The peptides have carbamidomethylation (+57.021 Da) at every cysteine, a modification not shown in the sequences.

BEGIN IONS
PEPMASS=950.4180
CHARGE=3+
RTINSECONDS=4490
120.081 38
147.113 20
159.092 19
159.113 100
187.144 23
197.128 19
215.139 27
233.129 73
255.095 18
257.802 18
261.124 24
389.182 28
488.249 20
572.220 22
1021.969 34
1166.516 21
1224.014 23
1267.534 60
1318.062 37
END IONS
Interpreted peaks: imm F (120.081) | y1 (147.113) | imm W (159.092) | a2 (187.144) | b2-H2O (197.128) | b2 (215.139) | y16 2+ (1021.969) | y18 2+ (1166.516) | y19 2+ (1224.014) | y20 2+ (1267.534) | y21 2+ (1318.062)
Candidate peptides: {"LTTSDCECLFQAEDRDDM(ox)LSWIK": 0.90}
Precursor mass error: -1.1 ppm | Matched intensity: 52% | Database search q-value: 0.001 | Protein match: Rho GTPase-activating protein 21 (Arhgap21, Q6DFV3) | Measured neutral mass: 2848.232 Da

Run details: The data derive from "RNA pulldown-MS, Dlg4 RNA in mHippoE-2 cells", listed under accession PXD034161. Species sampled: Mus musculus. The sample: strain: mHippoE-2; material: hippocampal cell line lysate; extract: RNA pulldown, streptavidin-agarose, biotin elution. Protein cleavage by trypsin. Data acquired on Q Exactive HF.